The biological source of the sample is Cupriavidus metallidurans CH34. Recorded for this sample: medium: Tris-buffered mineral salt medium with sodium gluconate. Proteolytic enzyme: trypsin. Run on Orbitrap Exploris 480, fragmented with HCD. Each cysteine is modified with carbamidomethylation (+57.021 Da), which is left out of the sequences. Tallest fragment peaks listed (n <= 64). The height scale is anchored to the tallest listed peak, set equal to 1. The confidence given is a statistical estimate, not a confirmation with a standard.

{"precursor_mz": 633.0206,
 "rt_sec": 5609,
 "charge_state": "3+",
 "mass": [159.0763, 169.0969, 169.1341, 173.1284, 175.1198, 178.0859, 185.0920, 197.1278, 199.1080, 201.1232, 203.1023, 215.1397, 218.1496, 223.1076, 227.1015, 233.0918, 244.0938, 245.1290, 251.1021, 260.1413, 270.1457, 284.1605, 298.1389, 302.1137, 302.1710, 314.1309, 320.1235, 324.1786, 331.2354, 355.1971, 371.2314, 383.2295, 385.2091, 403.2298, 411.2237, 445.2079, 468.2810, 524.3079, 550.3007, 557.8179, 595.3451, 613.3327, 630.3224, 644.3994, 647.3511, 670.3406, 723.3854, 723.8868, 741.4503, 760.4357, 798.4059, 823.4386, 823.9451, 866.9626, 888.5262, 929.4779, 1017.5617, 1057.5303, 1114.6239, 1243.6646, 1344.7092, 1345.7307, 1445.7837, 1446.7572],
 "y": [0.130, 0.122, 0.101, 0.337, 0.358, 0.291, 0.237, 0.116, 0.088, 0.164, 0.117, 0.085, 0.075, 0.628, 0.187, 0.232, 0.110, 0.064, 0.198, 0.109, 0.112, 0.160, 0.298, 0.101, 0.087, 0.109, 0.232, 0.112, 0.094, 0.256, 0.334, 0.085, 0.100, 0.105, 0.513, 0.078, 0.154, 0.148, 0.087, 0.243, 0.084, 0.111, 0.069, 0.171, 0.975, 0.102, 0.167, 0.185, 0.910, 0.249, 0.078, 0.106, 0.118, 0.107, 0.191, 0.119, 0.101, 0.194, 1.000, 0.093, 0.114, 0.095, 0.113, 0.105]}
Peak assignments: 218.1496 [y2 +AK], 331.2354 [y3 +I], 644.3994 [y6 +AEL], 741.4503 [y7 +P], 371.2314 [y7²⁺], 260.1413 [b2 +MK], 929.4779 [b9], 1057.5303 [b10 +Q], 201.1232 [y2-NH3], 866.9626 [b17-H2O²⁺]
Suggested sequence: MKPVSLSADQVPAELIAK
Conf.: fairly high
Chemical formula: C84H145N21O26S | Monoisotopic mass: 1896.0390 Da | Error: +0.5 ppm | Protein match: Elongation factor Ts (tsf, Q1LNF7) | Position in protein: 182-199 | Termini: one end was not made by the enzyme | Stretches of unproven order: M1-K2, P3-D9, A13-L15, A17-K18